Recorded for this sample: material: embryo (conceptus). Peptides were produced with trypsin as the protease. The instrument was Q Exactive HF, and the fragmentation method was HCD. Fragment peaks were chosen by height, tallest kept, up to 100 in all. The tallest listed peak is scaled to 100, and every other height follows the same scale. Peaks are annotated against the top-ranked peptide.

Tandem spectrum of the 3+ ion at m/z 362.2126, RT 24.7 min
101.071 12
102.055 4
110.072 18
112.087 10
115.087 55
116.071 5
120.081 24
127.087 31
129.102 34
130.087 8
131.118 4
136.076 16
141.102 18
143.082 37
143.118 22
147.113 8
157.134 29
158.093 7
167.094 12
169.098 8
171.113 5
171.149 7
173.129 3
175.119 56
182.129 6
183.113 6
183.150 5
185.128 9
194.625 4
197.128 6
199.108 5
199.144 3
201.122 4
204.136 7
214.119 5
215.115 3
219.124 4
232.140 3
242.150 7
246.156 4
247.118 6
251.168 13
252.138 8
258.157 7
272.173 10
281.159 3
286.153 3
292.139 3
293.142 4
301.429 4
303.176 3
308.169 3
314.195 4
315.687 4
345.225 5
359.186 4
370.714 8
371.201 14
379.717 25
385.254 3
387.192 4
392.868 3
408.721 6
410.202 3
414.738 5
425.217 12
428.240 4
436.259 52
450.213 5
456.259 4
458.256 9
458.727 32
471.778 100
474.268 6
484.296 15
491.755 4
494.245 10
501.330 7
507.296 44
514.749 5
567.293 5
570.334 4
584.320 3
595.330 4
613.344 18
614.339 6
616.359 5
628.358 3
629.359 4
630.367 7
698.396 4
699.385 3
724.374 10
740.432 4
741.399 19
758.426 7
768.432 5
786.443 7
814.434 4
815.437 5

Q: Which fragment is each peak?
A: y1 175.119; y4 501.330; y4(2+) 251.168; y5 630.367; y5(2+) 315.687; y6 758.426; y6(2+) 379.717; y7(2+) 436.259; y8(2+) 471.778; y9(2+) 507.296; b2 143.082; b3 214.119; y1-NH3 158.093; y2-NH3 314.195; y4-NH3 484.296; y5-NH3 613.344; y6-NH3 741.399; y6-H2O(2+) 370.714; y6-NH3(2+) 371.201; a2 115.087; GL-CO internal 143.118; AL-CO internal 157.134; GL internal 171.113; AL internal 185.128; LQ internal 242.150; EGLR internal 456.259; immonium Q 101.071; immonium E 102.055; immonium R-NH3 112.087

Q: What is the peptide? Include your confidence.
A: AAALQEGLRR
Estimated probability: 99%

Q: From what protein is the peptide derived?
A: Formimidoyltransferase-cyclodeaminase (FTCD, A0A9L0R6P5), residues 437 to 446.

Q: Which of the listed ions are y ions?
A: y1, y4, y5, y6, y7, y8 and y9.

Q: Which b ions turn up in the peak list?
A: b2 and b3.